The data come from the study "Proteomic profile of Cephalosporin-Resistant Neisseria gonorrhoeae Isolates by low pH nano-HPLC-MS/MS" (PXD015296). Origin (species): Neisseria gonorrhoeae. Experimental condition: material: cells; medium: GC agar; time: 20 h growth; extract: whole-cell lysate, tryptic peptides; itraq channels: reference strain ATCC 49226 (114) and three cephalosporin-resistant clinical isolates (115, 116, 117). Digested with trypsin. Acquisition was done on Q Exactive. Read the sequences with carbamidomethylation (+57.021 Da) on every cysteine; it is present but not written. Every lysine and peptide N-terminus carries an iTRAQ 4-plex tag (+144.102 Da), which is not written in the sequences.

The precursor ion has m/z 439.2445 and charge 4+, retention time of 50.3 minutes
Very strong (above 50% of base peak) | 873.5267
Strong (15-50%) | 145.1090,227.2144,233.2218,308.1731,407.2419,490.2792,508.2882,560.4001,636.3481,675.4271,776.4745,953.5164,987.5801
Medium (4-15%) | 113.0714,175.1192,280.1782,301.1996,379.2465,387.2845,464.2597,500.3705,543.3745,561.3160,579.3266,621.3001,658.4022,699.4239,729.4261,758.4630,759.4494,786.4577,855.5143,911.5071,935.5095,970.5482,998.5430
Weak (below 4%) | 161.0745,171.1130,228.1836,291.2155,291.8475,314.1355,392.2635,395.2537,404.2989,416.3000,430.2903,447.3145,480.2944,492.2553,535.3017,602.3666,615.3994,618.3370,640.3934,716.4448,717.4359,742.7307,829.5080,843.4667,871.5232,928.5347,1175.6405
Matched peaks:
- 175.12: y(1) +R
- 447.31: y(2) +K
- 560.40: y(3) +L
- 675.43: y(4) +D
- 776.47: y(5) +T
- 873.53: y(6) +P
- 291.85: y(6)(3+)
- 987.58: y(7) +N
- 1175.64: y(9) +GM
- 308.17: b(1) +Y
- 407.24: b(2) +V
- 508.29: b(3) +T
- 579.33: b(4) +A
- 636.35: b(5) +G
- 430.29: y(2)-17
- 543.37: y(3)-17
- 658.40: y(4)-17
- 758.46: y(5)-18
- 759.45: y(5)-17
- 855.51: y(6)-18
- 970.55: y(7)-17
- 490.28: b(3)-18
- 561.32: b(4)-18
- 618.34: b(5)-18
- 280.18: a(1)
- 379.25: a(2)
- 480.29: a(3)
- 314.14: internal PTD
- 602.37: internal TDLK
- 145.11: intact tag
Peptide: YVTAGMNPTDLKR
Match probability: 99%
Modified residues: only the fixed ones
Calculated monoisotopic mass: 1752.9436 Da
Mass error: +3.0 ppm
Intensity explained: 71%
Bond coverage: 12 of 12
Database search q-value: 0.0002
Species: Neisseria gonorrhoeae
Measured neutral mass: 1752.949 Da
Stretches of unproven order: none